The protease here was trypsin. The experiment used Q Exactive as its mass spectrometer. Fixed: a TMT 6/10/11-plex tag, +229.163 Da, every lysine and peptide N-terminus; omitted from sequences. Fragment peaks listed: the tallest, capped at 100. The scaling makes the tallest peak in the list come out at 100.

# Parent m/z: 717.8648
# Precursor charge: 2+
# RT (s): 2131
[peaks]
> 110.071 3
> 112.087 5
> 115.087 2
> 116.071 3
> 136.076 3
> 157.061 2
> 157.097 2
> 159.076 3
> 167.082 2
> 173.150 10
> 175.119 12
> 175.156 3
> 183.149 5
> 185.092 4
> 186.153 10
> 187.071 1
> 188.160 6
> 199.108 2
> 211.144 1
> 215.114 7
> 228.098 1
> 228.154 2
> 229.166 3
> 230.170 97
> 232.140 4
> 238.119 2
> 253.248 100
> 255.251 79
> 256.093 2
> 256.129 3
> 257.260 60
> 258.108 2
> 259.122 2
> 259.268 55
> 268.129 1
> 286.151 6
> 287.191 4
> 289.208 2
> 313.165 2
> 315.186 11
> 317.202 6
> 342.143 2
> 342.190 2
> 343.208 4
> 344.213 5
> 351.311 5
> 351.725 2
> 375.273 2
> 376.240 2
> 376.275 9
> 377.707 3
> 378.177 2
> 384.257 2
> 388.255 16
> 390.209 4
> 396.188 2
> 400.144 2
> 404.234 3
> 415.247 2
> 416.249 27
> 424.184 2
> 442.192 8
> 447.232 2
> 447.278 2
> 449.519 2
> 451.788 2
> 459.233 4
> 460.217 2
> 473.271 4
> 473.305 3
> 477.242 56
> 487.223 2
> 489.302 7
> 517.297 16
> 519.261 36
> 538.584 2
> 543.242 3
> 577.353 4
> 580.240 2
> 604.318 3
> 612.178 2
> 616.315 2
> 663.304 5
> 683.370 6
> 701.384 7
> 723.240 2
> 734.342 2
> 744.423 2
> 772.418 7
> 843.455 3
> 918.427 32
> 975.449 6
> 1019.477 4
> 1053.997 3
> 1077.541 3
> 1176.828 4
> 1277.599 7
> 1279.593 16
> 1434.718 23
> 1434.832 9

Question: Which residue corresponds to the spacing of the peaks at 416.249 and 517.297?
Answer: The step is 101.048; threonine (T) has residue mass 101.048 and matches it.

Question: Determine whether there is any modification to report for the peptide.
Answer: Negative.

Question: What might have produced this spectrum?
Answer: WTPSAADSSAGR - 99%

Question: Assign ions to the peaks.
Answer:
immonium R-17 112.087
y1 175.119
y2-17 215.114
cleaved tag 230.170
y2 232.140
internal-PSA-18 238.119
internal-PSA 256.129
internal-AAD 258.108
y3-17 286.151
a1 388.255
y4 390.209
b1 416.249
internal-PSAAD 442.192
y5-18 459.233
y5-17 460.217
y5 477.242
a2 489.302
b2 517.297
y7 663.304
b4-18 683.370
b4 701.384
y8 734.342
a5 744.423
b5 772.418
b6 843.455
y10 918.427
y11 1019.477
precursor 1434.718

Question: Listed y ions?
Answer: y1, y2, y4, y5, y7, y8, y10 and y11.

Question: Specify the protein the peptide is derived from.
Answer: Endochitinase (P36907, Pisum sativum), residues 253 to 264 (shared; other genes: 1).

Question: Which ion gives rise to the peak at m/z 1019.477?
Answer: m/z 1019.477 is assigned as y11, that is, the last 11 residues (TPSAADSSAGR), charge 1+.